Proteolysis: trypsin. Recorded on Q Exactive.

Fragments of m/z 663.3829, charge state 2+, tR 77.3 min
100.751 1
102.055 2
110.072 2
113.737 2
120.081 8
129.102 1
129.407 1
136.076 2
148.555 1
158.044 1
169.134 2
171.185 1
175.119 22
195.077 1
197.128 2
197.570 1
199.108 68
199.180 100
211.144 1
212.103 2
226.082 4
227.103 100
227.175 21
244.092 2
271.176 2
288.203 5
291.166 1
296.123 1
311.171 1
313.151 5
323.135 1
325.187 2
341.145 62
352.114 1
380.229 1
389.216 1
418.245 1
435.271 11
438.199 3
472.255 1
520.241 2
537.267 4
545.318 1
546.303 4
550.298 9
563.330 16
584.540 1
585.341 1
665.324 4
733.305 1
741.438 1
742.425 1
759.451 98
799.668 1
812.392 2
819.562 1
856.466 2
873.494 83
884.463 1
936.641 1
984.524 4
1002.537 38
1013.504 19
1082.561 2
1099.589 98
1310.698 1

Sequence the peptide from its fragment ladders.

Taking the precursor at m/z 663.3829 with its charge of 2+, we get a neutral mass of 1324.751 Da.

y ions read from the C-terminal end; the starting point is water plus a proton (19.018):
y1 175.119: +156.101 = R
y2 288.203: +113.084 = L/I
y3 435.271: +147.068 = F
y4 563.330: +128.059 = Q
y6 759.451: +196.121 = a gap, perhaps P + V
y7 873.494: +114.043 = N
y8 1002.537: +129.043 = E
y9 1099.589: +97.052 = P
From: last y ion; to: whole peptide (MH+); difference: 226.17 = tentatively L/I + L/I

Partial sequence: [gap 226.17]PEN[gap 196.121]QFLR. I and L are not distinguished.

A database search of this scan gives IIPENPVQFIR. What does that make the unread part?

II weighs 226.168, for the gap of 226.17.
PV weighs 196.121, for the gap of 196.121.
The whole peptide comes to 1324.750 Da, against 1324.751 measured.

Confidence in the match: 99%
Fragment ions:
y1 +R 175.12
y2 +I 288.20
y3 +F 435.27
y4 +Q 563.33
y6 +PV 759.45
y6^2 380.23
y7 +N 873.49
y8 +E 1002.54
y9 +P 1099.59
y9^2 550.30
b2 +II 227.18
y2-NH3 271.18
y3-NH3 418.25
y4-H2O 545.32
y4-NH3 546.30
y6-NH3 742.43
y7-NH3 856.47
y8-H2O 984.52
y9-NH3 1082.56
a2 199.18
int. PV-CO 169.13
int. PV 197.13
int. PE-CO 199.11
int. IP 211.14
int. NP 212.10
int. EN-H2O 226.08
int. PE 227.10
int. EN 244.09
int. NPV 311.17
int. PEN-H2O 323.14
int. PVQ 325.19
int. PEN 341.15
int. QFI 389.22
int. PENP 438.20
int. PVQF 472.26
int. PENPV 537.27
int. PVQFI 585.34
int. PENPVQ 665.32
immonium E 102.06
immonium F 120.08